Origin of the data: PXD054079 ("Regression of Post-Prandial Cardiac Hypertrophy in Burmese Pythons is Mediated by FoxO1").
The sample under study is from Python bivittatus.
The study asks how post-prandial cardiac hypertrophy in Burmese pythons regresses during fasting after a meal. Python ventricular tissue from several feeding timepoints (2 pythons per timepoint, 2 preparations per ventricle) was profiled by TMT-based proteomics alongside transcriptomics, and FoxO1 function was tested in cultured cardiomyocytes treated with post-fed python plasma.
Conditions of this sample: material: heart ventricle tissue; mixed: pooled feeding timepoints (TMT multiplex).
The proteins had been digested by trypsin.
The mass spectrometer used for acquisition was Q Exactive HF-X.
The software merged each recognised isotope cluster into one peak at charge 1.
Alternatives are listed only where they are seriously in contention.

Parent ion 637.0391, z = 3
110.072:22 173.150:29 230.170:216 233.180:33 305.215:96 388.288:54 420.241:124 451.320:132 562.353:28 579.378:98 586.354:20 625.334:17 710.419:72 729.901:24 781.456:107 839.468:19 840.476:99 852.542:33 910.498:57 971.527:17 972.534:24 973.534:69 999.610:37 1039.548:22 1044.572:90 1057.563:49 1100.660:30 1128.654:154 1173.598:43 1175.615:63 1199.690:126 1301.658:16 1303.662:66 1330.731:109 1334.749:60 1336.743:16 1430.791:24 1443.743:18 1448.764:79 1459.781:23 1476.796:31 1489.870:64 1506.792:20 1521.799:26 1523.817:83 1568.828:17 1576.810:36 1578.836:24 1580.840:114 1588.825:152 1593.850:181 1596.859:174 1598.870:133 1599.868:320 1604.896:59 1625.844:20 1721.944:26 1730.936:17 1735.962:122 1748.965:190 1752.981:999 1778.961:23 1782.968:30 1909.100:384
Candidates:
#1 [TMTpro]-DK[TMTpro]FEAMQK[TMTpro] - 0.99
Elemental formula: C67[13C]21H144N14[15N]6O23S; Theoretical neutral mass: 1908.0961 Da; Precursor mass error: -0.3 ppm; Matched intensity: 31%; Stretches of unproven order: none
Explained peaks: [(305.22, "intact tag"), (420.24, "b1"), (451.32, "y1"), (562.35, "y2-NH3"), (579.38, "y2"), (710.42, "y3"), (729.90, "b7^2"), (781.46, "y4"), (852.54, "b2"), (910.50, "y5"), (999.61, "b3"), (1039.55, "y6-H2O"), (1057.56, "y6"), (1100.66, "a4"), (1128.65, "b4"), (1199.69, "b5"), (1330.73, "b6"), (1489.87, "y7"), (1909.10, "precursor")]